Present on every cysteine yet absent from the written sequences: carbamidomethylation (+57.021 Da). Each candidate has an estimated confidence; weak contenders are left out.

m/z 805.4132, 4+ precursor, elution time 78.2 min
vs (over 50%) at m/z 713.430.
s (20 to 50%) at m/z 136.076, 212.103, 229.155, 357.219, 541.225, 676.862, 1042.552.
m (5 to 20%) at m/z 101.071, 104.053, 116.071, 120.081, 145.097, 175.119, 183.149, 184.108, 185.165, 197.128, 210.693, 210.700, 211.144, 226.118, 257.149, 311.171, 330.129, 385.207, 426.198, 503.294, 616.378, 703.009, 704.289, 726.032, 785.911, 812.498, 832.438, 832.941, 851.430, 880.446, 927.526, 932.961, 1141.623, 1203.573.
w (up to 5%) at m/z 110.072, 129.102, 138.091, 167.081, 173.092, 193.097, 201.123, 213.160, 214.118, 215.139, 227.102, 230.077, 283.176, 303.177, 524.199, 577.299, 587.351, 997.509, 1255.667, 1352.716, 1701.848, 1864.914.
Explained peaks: 101.071 -> imm(Q); 104.053 -> imm(M); 110.072 -> imm(H); 136.076 -> imm(Y); 175.119 -> y1+; 183.149 -> int(PL-CO); 184.108 -> int(PN-CO); 185.165 -> int(VI-CO); 197.128 -> int(VP); 201.123 -> int(LS); 211.144 -> int(PL); 212.103 -> int(PN); 213.160 -> int(VI); 214.118 -> int(NV); 215.139 -> a2+; 303.177 -> y2+; 311.171 -> int(PNV); 330.129 -> int(VDD); 357.219 -> y6++; 426.198 -> int(PNVD); 503.294 -> y4+; 541.225 -> int(PNVDD); 616.378 -> y5+; 676.862 -> y12++; 713.430 -> y6+; 812.498 -> y7+; 927.526 -> y8+; 1042.552 -> y9+; 1141.623 -> y10+; 1255.667 -> y11+; 1352.716 -> y12+
Top candidate: LEQYDVIIHTTSVGM[Oxidation]YPNVDDVPLSLQR [0.90]
Elemental formula: C142H224N36O47S
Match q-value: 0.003
Organism: Bacillus subtilis
Residues the ladder does not order: L1-Y16, S25-L26

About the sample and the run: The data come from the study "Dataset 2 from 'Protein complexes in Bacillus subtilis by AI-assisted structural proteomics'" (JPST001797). Source species: Bacillus subtilis subsp. subtilis str. 168. Sample conditions: strain: 168; material: cell debris (insoluble fraction); treatment: in-cell crosslinking with DSSO; fraction: SCX 1, SEC 6. The digestion used trypsin. Spectra were acquired on Q Exactive HF.